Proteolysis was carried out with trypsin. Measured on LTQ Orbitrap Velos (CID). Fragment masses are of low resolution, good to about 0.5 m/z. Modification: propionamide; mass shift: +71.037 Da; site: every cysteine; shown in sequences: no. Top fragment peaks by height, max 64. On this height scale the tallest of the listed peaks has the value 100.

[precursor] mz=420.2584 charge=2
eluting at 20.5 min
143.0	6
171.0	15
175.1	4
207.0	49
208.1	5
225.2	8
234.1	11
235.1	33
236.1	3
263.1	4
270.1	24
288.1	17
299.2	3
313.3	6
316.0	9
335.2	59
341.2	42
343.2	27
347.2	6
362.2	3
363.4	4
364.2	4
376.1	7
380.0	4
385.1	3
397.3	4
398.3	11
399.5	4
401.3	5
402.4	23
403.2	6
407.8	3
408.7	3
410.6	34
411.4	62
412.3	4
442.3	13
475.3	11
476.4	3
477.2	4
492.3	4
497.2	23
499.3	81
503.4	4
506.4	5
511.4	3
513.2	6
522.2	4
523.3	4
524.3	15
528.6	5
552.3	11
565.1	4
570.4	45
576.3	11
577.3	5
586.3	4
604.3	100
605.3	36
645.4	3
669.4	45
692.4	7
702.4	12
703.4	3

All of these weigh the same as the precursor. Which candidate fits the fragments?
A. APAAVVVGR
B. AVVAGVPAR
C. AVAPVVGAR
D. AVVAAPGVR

Pick B, AVVAGVPAR. b and y ions with a match: 3 for A, 13 for B, 6 for C and 10 for D.

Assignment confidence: 0.99
Fragment assignments:
y1 175.1
y3 343.2
y4 442.3
y5 499.3
y6 570.4
y7 669.4
y7 2+ 335.2
b2 171.0
b3 270.1
b4 341.2
b5 398.3
b6 497.2
y6-H2O 552.3
b7-H2O 576.3
a2 143.0
precursor-H2O 2+ 411.4
b5 13C 399.5
b7-H2O 13C 577.3